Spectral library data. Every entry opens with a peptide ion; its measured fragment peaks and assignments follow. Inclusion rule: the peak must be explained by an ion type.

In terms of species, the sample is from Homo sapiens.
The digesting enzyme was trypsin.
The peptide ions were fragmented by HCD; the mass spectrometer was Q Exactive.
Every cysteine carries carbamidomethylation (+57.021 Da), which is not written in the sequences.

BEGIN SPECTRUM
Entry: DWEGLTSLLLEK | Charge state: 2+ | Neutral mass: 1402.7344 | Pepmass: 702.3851
Peak	m/z	Height	label
1	102.056	23	E immonium
2	129.103	13	y1-H2O
3	130.088	7	y1-NH3
4	147.117	12	y1
5	159.093	12	W immonium
6	258.149	6	y2-H2O
7	274.122	100	a2
8	276.158	8	y2
9	284.103	29	b2-H2O
10	302.115	61	b2
11	389.248	16	y3
12	402.254	6	y7^2
13	415.262	4	int LTSL
14	431.160	6	b3
15	488.188	8	b4
16	502.332	15	y4
17	615.411	4	y5
18	803.499	32	y7
19	916.561	11	y8
20	973.609	43	y9
21	1084.630	7	y10-H2O
22	1102.655	36	y10
END SPECTRUM
Reliability: high, 99%

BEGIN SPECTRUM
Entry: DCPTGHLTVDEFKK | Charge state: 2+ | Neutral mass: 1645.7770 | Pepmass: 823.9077
Peak	m/z	Height	label
1	120.081	34	F immonium
2	129.104	100	y1-H2O
3	130.087	16	y1-NH3
4	147.115	39	y1
5	275.210	13	y2
6	276.068	19	b2
7	666.337	18	y5
8	686.378	58	y12^2
9	757.389	14	y13-H2O^2
10	766.393	30	y13^2
11	815.389	43	prec-NH3^2
12	866.457	27	y7
13	1096.482	14	b10
14	1173.605	21	y10
15	1225.532	23	b11
16	1371.716	21	y12
END SPECTRUM
Reliability: high, 99%

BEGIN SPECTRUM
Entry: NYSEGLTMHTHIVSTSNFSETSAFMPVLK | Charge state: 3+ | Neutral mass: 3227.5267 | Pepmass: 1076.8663
Peak	m/z	Height	label
1	250.121	96	a2
2	260.202	21	y2
3	278.118	46	b2
4	310.214	11	int PVL
5	456.323	100	y4
6	587.364	30	y5
7	692.828	13	b12^2
8	742.358	28	b13^2
9	785.875	11	b14^2
10	892.499	33	y8
11	936.919	14	b17^2
12	993.547	44	y9
13	1122.575	27	y10
14	1158.554	29	y21-NH3^2
15	1209.613	95	y11
16	1271.539	17	b11
17	1356.667	26	y12
18	1470.718	17	y13
END SPECTRUM
Reliability: high, 99%

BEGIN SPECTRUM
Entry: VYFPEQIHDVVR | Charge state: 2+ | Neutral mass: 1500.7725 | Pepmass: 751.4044
Peak	m/z	Height	label
1	110.073	12	H immonium
2	120.082	37	F immonium
3	136.077	28	Y immonium
4	175.121	20	y1
5	199.111	7	int PE-CO
6	227.106	11	int PE
7	235.147	49	a2
8	245.131	6	b2-H2O
9	263.142	63	b2
10	355.166	11	int PEQ
11	373.259	8	y3
12	410.209	5	b3
13	425.238	5	y7-NH3^2
14	468.251	6	int PEQI
15	488.291	6	y4
16	538.292	6	y9-NH3^2
17	546.800	80	y9^2
18	620.337	43	y10^2
19	625.350	24	y5
20	720.336	5	int PEQIHD
21	738.434	14	y6
22	742.392	9	prec-H2O^2
23	866.498	14	y7
24	995.542	16	y8
25	1092.593	100	y9
26	1239.669	20	y10
END SPECTRUM
Reliability: high, 99%